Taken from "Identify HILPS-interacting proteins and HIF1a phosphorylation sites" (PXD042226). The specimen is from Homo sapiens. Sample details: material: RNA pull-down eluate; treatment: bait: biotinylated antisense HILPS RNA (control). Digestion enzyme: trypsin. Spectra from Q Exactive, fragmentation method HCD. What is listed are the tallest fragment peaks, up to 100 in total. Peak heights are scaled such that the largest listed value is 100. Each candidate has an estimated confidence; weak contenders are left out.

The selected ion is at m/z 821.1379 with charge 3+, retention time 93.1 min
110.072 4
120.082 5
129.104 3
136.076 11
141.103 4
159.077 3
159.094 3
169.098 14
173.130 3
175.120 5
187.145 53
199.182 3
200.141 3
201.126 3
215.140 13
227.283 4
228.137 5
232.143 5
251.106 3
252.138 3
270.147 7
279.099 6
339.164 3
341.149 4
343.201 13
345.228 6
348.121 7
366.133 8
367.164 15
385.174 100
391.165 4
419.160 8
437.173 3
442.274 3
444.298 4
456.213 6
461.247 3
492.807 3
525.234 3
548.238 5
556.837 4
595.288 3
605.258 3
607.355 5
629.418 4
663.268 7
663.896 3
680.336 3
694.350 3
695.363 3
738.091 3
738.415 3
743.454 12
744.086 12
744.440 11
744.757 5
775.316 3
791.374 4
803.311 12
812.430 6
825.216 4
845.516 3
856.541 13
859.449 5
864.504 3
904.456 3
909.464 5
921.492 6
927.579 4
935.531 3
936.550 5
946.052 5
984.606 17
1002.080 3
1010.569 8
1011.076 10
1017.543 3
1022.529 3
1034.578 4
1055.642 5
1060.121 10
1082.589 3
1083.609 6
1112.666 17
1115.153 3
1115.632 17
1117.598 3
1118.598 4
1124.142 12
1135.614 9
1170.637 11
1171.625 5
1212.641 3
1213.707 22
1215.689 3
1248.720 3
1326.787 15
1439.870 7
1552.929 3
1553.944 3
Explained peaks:
m/z 187.145: a2+
m/z 1213.707: y12+
m/z 1112.666: y11+
m/z 984.606: y9+
m/z 1115.632: b21++
m/z 1326.787: y13+
m/z 343.201: b3+
m/z 215.140: b2+
m/z 856.541: y7+
m/z 743.454: y6+
m/z 1124.142: y21++
m/z 1011.076: y19++ isotope
m/z 1060.121: y20++
m/z 1135.614: b10+
m/z 1010.569: y19++
m/z 1439.870: y14+
m/z 345.228: y3+
m/z 232.143: y2+
m/z 1055.642: y10+
m/z 228.137: internal QV
m/z 607.355: y12++
m/z 946.052: y18++
m/z 175.120: y1+
m/z 909.464: b8+
m/z 927.579: y8+
m/z 629.418: y5+
m/z 110.072: immonium H
m/z 1118.598: b10-NH3+
m/z 556.837: y11++
m/z 444.298: y4+
m/z 1115.153: y21-H2O++
m/z 1022.529: b9+
m/z 1248.720: b11+
m/z 1117.598: b10-H2O+
m/z 1002.080: y19-NH3++
m/z 845.516: y16++
m/z 200.141: internal QV-CO
m/z 1553.944: y15+ isotope
m/z 159.077: internal TG
m/z 1552.929: y15+
m/z 442.274: b4+
m/z 492.807: y9++
m/z 663.896: y13++
m/z 695.363: b13-NH3++
Matches:
1. TIQVENSHLILTGAGALNK(+57.02)VLGR, 90%
Monoisotopic mass: 2460.3813 Da
Cleavages seen: 20 of 22
Taxon: Homo sapiens